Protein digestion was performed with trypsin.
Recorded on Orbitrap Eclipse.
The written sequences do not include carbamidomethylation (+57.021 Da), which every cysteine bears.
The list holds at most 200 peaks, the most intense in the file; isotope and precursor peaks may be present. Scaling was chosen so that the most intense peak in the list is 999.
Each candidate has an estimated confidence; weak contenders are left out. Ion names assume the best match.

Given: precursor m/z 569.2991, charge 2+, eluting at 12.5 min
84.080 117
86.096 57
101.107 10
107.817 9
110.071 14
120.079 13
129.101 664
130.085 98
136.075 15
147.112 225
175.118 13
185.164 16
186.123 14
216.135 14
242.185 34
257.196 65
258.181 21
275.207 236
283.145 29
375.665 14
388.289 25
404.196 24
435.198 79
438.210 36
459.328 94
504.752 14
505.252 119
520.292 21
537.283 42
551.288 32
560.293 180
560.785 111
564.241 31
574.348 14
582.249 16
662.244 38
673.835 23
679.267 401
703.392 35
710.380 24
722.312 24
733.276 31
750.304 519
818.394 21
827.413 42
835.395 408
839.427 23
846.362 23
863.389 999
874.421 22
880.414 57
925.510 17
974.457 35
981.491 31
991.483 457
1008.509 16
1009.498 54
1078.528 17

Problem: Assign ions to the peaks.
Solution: [(147.112, "y(1)"), (275.207, "y(2)"), (388.289, "y(3)"), (459.328, "y(4)"), (703.392, "y(6)"), (981.491, "y(8)"), (435.198, "b(3)"), (564.241, "b(4)"), (679.267, "b(5)"), (750.304, "b(6)"), (863.389, "b(7)"), (991.483, "b(8)"), (129.101, "y(1)-H2O"), (130.085, "y(1)-NH3"), (257.196, "y(2)-H2O"), (258.181, "y(2)-NH3"), (662.244, "b(5)-NH3"), (733.276, "b(6)-NH3"), (846.362, "b(7)-NH3"), (974.457, "b(8)-NH3"), (722.312, "a(6)"), (835.395, "a(7)"), (560.293, "precursor-H2O++"), (560.785, "precursor-NH3++"), (242.185, "int IK"), (84.080, "imm(K-NH3)"), (86.096, "imm(L/I)"), (101.107, "imm(K)"), (136.075, "imm(Y)")]

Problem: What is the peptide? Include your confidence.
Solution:
1) RYDEDAIKK (99%)

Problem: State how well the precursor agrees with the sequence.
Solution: Theoretical m/z = 569.2986, thus error = +0.9 ppm.

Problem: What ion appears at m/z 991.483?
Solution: Ion: b(8). m/z: 991.483. Corresponds to the first 8 residues (RYDEDAIK), charge 1+.

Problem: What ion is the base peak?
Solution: The peak at m/z 863.389 is assigned to b(7), which represents the first 7 residues (RYDEDAI), charge 1+.

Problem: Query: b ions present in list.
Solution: b3, b4, b5, b6, b7 and b8.